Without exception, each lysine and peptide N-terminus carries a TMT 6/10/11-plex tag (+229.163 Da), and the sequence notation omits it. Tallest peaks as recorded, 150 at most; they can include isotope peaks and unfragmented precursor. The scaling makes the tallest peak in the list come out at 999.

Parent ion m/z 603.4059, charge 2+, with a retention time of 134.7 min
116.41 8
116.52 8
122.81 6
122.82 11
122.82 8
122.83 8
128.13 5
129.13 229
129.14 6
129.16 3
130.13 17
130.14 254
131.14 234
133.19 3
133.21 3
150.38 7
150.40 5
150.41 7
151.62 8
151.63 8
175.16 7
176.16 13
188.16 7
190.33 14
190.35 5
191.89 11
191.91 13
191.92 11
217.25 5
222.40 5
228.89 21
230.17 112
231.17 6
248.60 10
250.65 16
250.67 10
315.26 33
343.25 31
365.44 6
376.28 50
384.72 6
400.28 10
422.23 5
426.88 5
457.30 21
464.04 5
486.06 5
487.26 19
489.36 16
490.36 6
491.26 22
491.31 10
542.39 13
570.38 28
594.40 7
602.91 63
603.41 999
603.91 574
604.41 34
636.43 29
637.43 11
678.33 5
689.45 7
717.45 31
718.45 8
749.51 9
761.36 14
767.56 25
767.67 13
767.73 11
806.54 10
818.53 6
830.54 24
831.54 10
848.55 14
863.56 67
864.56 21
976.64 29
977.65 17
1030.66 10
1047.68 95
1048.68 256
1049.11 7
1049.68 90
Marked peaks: precursor²⁺ = 603.41; precursor²⁺ 13C = 603.91; tag reporter = 130.14; tag reporter = 131.14; tag reporter = 129.13; intact tag = 230.17; y6 = 863.56; y1 = 376.28; precursor²⁺ 13C2 = 604.41; a1 = 315.26; b1 = 343.25; b5 = 717.45; y3 = 636.43; b4 = 570.38; b6 = 830.54; y6 13C = 864.56; b3 = 457.30; tag reporter = 130.13; y2 = 489.36; a4 = 542.39; y3 13C = 637.43; b2 = 400.28; y5 = 806.54; b6 13C = 831.54; y4 = 749.51; b5 13C = 718.45; precursor-H2O²⁺ = 594.40; a5 = 689.45; y2 13C = 490.36; tag reporter = 129.14; intact tag 13C = 231.17; tag reporter = 128.13
Possible peptides:
1. LGGLFLK, confident
PTMs: only the fixed ones
Elemental formula: C53[13C]8H102N10[15N]2O12
Mass error: +1.9 ppm
Backbone bonds with an ion: 6 of 6
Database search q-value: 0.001
Source protein: Phosphate acyltransferase (plsX, A0A1Y0E0C4)
Location: 258-264
Taxon: Lacticaseibacillus rhamnosus
Measured neutral mass: 1204.797 Da
Residues the ladder does not order: none

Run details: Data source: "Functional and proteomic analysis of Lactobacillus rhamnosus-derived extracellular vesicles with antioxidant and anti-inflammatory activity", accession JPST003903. The sample is from Lacticaseibacillus rhamnosus. Experimental condition: strain: BS-Pro-8 (KCTC 15876BP); material: bacterial vesicles (extracellular vesicles and cell-derived vesicles, pooled); method: TMT 6-plex, nano-LC C18, Orbitrap Exploris 480; tmt channels: extracellular vesicles and cell-derived vesicles. The protease used was trypsin. Tandem mass spectra were obtained by HCD.